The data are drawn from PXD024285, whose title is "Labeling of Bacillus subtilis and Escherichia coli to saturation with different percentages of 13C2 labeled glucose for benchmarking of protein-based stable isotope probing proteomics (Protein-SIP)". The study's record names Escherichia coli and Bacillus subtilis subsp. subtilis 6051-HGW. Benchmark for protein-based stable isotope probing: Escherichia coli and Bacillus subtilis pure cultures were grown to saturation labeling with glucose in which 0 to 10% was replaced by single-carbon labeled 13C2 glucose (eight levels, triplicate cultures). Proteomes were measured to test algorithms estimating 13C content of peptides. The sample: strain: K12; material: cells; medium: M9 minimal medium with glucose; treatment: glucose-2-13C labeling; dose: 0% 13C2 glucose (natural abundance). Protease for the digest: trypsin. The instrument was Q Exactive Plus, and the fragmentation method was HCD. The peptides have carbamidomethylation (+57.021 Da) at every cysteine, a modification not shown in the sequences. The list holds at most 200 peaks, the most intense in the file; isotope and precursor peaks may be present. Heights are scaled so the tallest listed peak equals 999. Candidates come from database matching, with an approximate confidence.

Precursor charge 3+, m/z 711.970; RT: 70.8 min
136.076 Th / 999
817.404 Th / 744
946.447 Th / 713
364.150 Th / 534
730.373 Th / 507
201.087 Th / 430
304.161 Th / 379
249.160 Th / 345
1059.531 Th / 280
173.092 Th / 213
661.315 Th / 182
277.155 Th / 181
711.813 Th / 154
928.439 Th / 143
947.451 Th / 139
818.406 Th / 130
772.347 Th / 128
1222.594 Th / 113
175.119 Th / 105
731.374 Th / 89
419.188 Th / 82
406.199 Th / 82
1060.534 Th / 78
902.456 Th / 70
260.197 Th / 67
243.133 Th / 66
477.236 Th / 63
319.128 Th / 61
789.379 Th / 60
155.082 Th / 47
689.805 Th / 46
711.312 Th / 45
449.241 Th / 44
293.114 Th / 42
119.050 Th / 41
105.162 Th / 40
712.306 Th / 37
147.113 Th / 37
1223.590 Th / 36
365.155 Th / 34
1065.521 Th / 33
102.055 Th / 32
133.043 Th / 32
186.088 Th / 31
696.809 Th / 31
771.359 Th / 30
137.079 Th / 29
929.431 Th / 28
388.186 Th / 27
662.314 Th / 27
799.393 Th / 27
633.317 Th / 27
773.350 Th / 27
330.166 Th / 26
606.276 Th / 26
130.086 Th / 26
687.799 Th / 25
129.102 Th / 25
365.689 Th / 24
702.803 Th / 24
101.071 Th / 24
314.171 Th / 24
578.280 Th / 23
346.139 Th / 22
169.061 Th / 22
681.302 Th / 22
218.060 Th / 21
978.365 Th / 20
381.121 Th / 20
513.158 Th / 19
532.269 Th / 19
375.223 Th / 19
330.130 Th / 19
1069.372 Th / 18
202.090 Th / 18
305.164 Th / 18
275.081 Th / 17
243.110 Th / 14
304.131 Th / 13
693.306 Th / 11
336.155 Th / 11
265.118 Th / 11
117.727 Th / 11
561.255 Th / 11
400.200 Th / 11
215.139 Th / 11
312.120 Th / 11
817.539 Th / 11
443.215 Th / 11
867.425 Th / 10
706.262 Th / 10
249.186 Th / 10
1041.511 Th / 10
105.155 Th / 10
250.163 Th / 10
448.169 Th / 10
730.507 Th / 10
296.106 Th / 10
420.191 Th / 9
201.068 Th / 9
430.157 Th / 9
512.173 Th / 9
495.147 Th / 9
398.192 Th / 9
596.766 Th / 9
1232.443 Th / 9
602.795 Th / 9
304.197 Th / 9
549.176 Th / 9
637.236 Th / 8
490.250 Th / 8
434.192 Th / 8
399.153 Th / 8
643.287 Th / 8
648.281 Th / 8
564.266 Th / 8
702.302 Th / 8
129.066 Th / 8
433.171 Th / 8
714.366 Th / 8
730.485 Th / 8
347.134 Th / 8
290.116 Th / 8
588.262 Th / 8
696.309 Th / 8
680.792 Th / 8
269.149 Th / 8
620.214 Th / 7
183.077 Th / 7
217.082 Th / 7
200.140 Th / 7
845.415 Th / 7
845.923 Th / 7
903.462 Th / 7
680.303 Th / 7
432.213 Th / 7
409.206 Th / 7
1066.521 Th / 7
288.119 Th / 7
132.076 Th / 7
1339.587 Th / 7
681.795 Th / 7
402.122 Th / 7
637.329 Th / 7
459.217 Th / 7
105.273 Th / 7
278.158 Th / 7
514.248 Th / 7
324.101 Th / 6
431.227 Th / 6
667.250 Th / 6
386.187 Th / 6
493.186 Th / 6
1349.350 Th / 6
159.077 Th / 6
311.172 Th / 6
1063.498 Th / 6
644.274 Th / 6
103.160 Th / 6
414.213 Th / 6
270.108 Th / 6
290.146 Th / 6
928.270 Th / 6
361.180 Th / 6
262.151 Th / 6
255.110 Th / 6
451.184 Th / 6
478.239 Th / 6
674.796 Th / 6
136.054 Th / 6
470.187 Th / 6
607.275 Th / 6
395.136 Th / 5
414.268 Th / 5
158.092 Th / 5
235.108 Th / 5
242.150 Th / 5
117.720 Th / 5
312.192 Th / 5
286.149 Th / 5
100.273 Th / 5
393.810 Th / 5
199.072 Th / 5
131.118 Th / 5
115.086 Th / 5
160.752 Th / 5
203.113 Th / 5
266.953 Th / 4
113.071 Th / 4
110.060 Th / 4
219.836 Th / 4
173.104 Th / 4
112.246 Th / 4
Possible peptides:
* GQGCYASAGGCYLQGNDDLK - 0.90
Modified residues: only the fixed ones | Calculated monoisotopic mass: 2132.8892 Da | Backbone bonds with an ion: 12 of 19 | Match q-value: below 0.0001 | Source protein: Ferrienterobactin receptor (fepA, P05825) | Organism: Escherichia coli
Ion assignments:
101.071 immonium Q
129.102 y1-H2O
130.086 y1-NH3
133.043 immonium C(cam)
136.076 immonium Y
137.079 immonium Y isotope
147.113 y1
158.092 a2
169.061 b2-NH3
186.088 b2
243.110 b3
260.197 y2
275.081 internal GGC
375.223 y3
381.121 internal GCY
386.187 y7-H2O^2+
395.136 internal CYA
402.122 internal GNDD
443.215 y8-NH3^2+
490.250 y4
549.176 b5-NH3
620.214 b6-NH3
637.236 b6
661.315 y6
662.314 y6 isotope
696.809 y13-H2O^2+
706.262 b7-H2O
771.359 y7-H2O
772.347 y7-NH3
773.350 y7-NH3 isotope
789.379 y7
902.456 y8
903.462 y8 isotope
1065.521 y9
1066.521 y9 isotope
1069.372 b11
1232.443 b12
1339.587 y12
Another precursor seems to contribute: AEYLESPTIDER/2 at m/z 711.84, with y1 175.119, b2 201.087, y2 304.161, b3 364.150, y3 419.188, b4 477.236, y4 532.269, b5 606.276, y5 633.317, b6 693.306, y6 730.373, y7 817.404, y8 946.447, y9 1059.531, y10 1222.594